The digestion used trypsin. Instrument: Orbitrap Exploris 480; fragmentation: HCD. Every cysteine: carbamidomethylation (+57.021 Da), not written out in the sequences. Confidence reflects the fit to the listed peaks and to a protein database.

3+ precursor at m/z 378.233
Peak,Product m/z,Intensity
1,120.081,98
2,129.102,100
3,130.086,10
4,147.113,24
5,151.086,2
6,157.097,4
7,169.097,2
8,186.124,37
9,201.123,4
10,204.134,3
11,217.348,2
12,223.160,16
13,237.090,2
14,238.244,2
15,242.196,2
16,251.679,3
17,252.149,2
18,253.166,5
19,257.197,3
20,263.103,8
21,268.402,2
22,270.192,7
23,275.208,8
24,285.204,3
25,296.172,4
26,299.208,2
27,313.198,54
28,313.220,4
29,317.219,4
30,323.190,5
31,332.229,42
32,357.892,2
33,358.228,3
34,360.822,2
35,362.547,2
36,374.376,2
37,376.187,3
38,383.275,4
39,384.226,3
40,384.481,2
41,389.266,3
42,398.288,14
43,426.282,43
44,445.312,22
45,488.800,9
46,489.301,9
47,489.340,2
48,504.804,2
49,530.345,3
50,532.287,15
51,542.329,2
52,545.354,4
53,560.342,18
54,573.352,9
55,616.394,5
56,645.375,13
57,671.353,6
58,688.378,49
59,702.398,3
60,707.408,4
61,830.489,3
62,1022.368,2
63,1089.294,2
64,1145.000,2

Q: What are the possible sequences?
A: (carb)-IRIFDLGKK, very likely, 90%

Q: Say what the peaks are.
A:
120.081: F immonium
129.102: a1+
130.086: y1-NH3+
147.113: y1+
157.097: b1+
186.124: internal GK
223.160: y4++
242.196: internal RI-CO
257.197: y2-H2O+
263.103: internal FD
270.192: internal RI
275.208: y2+
285.204: a2+
296.172: b2-NH3+
299.208: internal LGK
313.198: b2+
332.229: y3+
376.187: internal IFD
398.288: a3+
426.282: b3+
445.312: y4+
488.800: y8++
489.301: y8++ isotope
532.287: internal RIFD
542.329: y5-H2O+
545.354: a4+
560.342: y5+
573.352: b4+
671.353: b5-NH3+
688.378: b5+
707.408: y6+

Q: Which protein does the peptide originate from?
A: Large ribosomal subunit protein uL16 (LOC113504531, A0A7E5WQP8), residues 31 to 39.

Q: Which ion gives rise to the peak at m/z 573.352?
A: The peak at m/z 573.352 belongs to b4+, i.e. the first 4 residues (IRIF), charge 1+.

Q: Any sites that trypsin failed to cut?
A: Yes: after R2 and K8 (2 in all).